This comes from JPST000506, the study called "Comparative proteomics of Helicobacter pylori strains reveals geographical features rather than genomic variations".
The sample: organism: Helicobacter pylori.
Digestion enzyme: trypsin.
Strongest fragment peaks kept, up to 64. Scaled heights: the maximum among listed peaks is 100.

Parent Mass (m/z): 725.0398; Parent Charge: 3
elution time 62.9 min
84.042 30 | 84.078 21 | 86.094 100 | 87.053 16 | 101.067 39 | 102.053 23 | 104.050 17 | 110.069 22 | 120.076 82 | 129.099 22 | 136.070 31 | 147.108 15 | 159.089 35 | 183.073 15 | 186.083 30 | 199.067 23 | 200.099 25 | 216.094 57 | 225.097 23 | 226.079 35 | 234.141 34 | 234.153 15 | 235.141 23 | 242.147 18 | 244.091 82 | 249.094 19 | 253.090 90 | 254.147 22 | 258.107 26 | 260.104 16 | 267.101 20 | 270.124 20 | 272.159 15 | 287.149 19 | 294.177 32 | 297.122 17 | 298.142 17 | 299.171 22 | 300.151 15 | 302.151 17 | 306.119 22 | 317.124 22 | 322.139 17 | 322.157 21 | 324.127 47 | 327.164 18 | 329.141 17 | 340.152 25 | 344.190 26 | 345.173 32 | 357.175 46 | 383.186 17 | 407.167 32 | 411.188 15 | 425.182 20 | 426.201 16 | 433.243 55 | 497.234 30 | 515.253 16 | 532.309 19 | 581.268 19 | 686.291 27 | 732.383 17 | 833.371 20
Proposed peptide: NEISAIQGMIANAQEAVAQSK (confidence 0.90)
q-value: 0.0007
Observed mass: 2172.098 Da
Residues whose order the peaks leave open: N1-E2, S4-A5, I6-Q14, E15-A16, A18-Q19
Annotated peaks:
84.042 30 "Imm-E-H2O" | 84.078 21 "Imm-K-NH3" | 86.094 100 "Imm-L/I" | 87.053 16 "a1+" | 101.067 39 "Imm-Q" | 102.053 23 "Imm-E" | 104.050 17 "Imm-M" | 110.069 22 "?" | 120.076 82 "?" | 129.099 22 "y1-H2O+" | 136.070 31 "?" | 147.108 15 "y1+" | 159.089 35 "?" | 183.073 15 "?" | 186.083 30 "?" | 199.067 23 "?" | 200.099 25 "?" | 216.094 57 "a2+" | 225.097 23 "?" | 226.079 35 "b2-H2O+" | 234.141 34 "y2+" | 234.153 15 "?" | 235.141 23 "?" | 242.147 18 "internal AVA" | 244.091 82 "b2+" | 249.094 19 "?" | 253.090 90 "?" | 254.147 22 "internal ISA-H2O" | 258.107 26 "?" | 260.104 16 "?" | 267.101 20 "?" | 270.124 20 "?" | 272.159 15 "internal ISA" | 287.149 19 "?" | 294.177 32 "?" | 297.122 17 "?" | 298.142 17 "?" | 299.171 22 "internal IQG" | 300.151 15 "internal EAV" | 302.151 17 "internal GMI" | 306.119 22 "?" | 317.124 22 "internal QGM" | 322.139 17 "?" | 322.157 21 "?" | 324.127 47 "?" | 327.164 18 "?" | 329.141 17 "internal AQE" | 340.152 25 "b3-NH3+" | 344.190 26 "y3-H2O+" | 345.173 32 "y3-NH3+" | 357.175 46 "b3+" | 383.186 17 "?" | 407.167 32 "?" | 411.188 15 "?" | 425.182 20 "?" | 426.201 16 "b4-H2O+" | 433.243 55 "y4+" | 497.234 30 "b5-H2O+" | 515.253 16 "b5+" | 532.309 19 "y5+" | 581.268 19 "?" | 686.291 27 "?" | 732.383 17 "y7+" | 833.371 20 "?"